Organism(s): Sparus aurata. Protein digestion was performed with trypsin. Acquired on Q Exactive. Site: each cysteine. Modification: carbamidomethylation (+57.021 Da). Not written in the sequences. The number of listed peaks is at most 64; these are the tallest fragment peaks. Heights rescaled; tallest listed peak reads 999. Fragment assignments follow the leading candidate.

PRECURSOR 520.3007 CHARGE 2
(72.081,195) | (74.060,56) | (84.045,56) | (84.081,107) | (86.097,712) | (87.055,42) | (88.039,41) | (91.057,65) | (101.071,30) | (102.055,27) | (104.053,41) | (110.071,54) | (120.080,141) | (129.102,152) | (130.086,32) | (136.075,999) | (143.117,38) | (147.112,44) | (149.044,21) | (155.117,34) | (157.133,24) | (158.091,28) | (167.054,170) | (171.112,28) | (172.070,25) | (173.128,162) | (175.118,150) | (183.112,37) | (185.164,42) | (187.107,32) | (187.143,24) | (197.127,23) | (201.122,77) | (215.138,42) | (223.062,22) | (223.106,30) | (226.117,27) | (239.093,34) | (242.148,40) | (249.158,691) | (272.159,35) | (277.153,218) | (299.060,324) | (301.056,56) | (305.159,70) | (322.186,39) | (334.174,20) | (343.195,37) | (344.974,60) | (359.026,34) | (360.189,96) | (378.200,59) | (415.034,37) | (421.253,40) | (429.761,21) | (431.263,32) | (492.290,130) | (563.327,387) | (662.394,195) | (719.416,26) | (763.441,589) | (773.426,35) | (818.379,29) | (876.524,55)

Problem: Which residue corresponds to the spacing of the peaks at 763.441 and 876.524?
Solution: Peak-to-peak difference 113.083; matches leucine or isoleucine (L/I), residue mass 113.084.

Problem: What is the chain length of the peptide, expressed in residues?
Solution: Its length is 8 residues.

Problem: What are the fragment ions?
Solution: 175.118: y1, 322.186: y2, 563.327: y4, 763.441: y6, 876.524: y7, 277.153: b2, 158.091: y1-NH3, 305.159: y2-NH3, 429.761: y7-H2O(2+), 249.158: a2, 173.128: LS-CO internal, 183.112: LS-H2O internal, 201.122: LS internal, 242.148: LQ internal, 84.045: imm. Q-NH3, 86.097: imm. L/I, 101.071: imm. Q, 120.080: imm. F, 136.075: imm. Y

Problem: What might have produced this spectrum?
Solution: YLSLQLFR (confidence 95%)

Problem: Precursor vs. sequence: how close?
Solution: Using the theoretical m/z of 520.3004, one obtains an error of +0.6 ppm.

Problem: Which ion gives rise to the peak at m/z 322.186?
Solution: m/z 322.186 is labelled y2, which refers to the last 2 residues (FR), charge 1+.

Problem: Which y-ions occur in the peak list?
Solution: y1, y2, y4, y6 and y7.